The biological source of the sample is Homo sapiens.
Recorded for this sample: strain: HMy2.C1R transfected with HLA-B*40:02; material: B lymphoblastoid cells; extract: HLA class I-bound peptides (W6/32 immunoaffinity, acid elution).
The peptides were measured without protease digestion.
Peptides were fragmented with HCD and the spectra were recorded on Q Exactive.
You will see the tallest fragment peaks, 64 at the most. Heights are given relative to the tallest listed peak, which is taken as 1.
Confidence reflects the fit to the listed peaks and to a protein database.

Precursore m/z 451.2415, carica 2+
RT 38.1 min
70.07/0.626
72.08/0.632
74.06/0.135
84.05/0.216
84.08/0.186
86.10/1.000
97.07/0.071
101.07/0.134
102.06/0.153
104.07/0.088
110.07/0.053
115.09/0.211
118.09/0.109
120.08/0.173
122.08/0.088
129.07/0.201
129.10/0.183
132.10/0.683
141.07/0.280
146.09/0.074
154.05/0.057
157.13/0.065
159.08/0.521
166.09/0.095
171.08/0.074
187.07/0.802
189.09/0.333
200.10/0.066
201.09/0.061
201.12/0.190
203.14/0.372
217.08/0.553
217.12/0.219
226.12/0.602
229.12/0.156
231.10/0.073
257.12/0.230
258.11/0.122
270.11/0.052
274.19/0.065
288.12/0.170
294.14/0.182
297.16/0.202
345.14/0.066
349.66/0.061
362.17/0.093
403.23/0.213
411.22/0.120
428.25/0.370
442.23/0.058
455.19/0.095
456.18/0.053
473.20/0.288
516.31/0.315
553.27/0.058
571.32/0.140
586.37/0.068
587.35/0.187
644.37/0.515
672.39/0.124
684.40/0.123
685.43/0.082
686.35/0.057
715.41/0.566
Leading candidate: GEAGAIERV
Est. probability: 99%
Runners-up: none found
Modifications: none
Calculated mass: 900.4665 Da
Error: +2.2 ppm
Matched intensity: 39%
Cleavages seen: 7 of 8
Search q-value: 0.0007
Protein: Chaperone Ric-8B (RIC8B, Q9NVN3)
Observed mass: 900.468 Da
Fragment matches: 72.08 [Imm-V]; 84.05 [Imm-E-H2O]; 86.10 [Imm-L/I]; 102.06 [Imm-E]; 118.09 [y1]; 159.08 [a2]; 187.07 [b2]; 200.10 [internal AGA]; 258.11 [b3]; 274.19 [y2]; 403.23 [y3]; 442.23 [precursor-H2O²⁺]; 516.31 [y4]; 587.35 [y5]; 644.37 [y6]; 715.41 [y7]